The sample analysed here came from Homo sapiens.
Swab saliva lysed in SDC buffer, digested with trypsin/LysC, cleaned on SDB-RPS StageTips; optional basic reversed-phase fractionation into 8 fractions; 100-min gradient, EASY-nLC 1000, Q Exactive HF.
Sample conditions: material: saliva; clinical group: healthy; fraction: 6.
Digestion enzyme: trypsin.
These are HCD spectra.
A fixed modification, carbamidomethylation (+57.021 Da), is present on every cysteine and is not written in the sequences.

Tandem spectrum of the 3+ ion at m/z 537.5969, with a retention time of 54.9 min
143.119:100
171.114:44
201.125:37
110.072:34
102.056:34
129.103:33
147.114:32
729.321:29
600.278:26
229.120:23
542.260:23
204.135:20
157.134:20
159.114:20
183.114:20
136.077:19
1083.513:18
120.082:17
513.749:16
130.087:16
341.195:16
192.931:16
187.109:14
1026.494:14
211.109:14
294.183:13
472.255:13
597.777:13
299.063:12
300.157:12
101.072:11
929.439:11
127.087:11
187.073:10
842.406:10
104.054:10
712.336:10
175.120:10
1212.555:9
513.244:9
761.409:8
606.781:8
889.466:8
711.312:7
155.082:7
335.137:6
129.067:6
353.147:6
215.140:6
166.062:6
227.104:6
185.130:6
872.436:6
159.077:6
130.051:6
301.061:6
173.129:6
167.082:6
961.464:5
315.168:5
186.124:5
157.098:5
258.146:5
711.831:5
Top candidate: AVEVQ[Deamidated]GPSLESGDHGK [confident]
PTMs: deamidation on Q5
Precursor mass error: +6.5 ppm
Explained intensity: 72%
Bond coverage: 13 of 15
Precursor neutral mass: 1609.769 Da
Identified fragments:
ion	m/z
imm E	102.056
imm H	110.072
GP-CO internal	127.087
y1-H2O	129.103
y1-NH3	130.087
a2	143.119
y1	147.114
GP internal	155.082
Q[Deamidated]G-CO internal	159.077
b2	171.114
SL-CO internal	173.129
SL-H2O internal	183.114
y2-H2O	186.124
Q[Deamidated]G internal	187.073
y2-NH3	187.109
SL internal	201.125
y2	204.135
VE-H2O internal	211.109
VE internal	229.120
b3	300.157
y3	341.195
y5	513.244
y10++	513.749
y11++	542.260
y12-H2O++	597.777
y6	600.278
y12++	606.781
y7-H2O	711.312
y14-H2O++	711.831
y7	729.321
y8	842.406
y9	929.439
y10	1026.494
y11	1083.513
y12	1212.555